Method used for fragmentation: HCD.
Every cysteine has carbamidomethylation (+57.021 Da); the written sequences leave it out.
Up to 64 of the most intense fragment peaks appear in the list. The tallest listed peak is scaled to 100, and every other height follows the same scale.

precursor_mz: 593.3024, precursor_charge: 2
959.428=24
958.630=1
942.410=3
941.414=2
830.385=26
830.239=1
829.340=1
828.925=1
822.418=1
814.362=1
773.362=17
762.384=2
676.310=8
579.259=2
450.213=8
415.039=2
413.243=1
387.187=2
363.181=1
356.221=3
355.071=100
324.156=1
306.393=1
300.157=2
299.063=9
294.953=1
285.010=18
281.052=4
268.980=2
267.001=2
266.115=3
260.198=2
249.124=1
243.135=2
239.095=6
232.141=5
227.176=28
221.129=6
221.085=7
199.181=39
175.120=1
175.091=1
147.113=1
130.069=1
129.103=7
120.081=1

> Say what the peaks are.
175.120 (y(1) +R), 232.141 (y(2) +G), 363.181 (y(3) +M), 450.213 (y(4) +S), 579.259 (y(5) +E), 676.310 (y(6) +P), 773.362 (y(7) +P), 387.187 (y(7)^2), 830.385 (y(8) +G), 959.428 (y(9) +E), 227.176 (b(2) +LL), 356.221 (b(3) +E), 413.243 (b(4) +G), 941.414 (y(9)-H2O), 942.410 (y(9)-NH3), 199.181 (a(2)), 243.135 (int LE), 300.157 (int LEG), 324.156 (int PPE)

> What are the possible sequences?
LLEGPPESMGR 99%

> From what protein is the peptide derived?
Rab GDP dissociation inhibitor alpha (GDI1, P31150), residues 58 to 68.